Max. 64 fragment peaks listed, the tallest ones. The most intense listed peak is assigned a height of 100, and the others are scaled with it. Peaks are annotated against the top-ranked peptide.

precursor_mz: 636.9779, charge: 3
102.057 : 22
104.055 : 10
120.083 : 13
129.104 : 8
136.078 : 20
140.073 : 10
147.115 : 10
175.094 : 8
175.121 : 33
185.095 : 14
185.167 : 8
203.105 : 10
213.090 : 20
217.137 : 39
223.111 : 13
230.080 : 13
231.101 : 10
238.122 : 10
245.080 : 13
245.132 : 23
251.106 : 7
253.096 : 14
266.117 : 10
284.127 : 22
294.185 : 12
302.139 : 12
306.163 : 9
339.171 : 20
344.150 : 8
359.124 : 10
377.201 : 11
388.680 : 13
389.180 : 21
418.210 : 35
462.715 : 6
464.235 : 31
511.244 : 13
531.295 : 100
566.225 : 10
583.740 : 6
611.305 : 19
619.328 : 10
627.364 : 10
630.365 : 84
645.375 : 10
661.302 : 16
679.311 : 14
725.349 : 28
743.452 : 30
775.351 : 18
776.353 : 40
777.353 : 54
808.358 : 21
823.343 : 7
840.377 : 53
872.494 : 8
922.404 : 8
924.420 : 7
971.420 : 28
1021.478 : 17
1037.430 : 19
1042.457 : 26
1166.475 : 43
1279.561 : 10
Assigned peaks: 175.121 [y1], 418.210 [y3], 531.295 [y4], 630.365 [y5], 743.452 [y6], 872.494 [y7], 253.096 [b2], 566.225 [b5], 679.311 [b6], 808.358 [b7], 922.404 [b9], 1037.430 [b10], 1166.475 [b11], 583.740 [b11 2+], 1279.561 [b12], 661.302 [b6-H2O], 230.080 [GGD internal], 359.124 [EGGD internal], 102.057 [immonium E]
Best candidate: DHPESIEGGDELVLNER (secure)
Formula: C79H125N23O32
Calculated monoisotopic mass: 1907.8861 Da
Share of listed intensity explained: 39%
Bond coverage: 11 of 16
Taxon: Carnobacterium maltaromaticum
Precursor neutral mass: 1907.912 Da
Order not shown by the fragments: D1-H2, P3-S5, N15-E16

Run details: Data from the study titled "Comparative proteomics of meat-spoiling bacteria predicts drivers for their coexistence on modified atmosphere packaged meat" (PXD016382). Conditions of this sample: material: bacterial cells; medium: meat simulation medium; time: exponential growth phase. Enzymatic digestion was performed using trypsin. Instrument used: Q Exactive HF-X. Fragmentation used: HCD.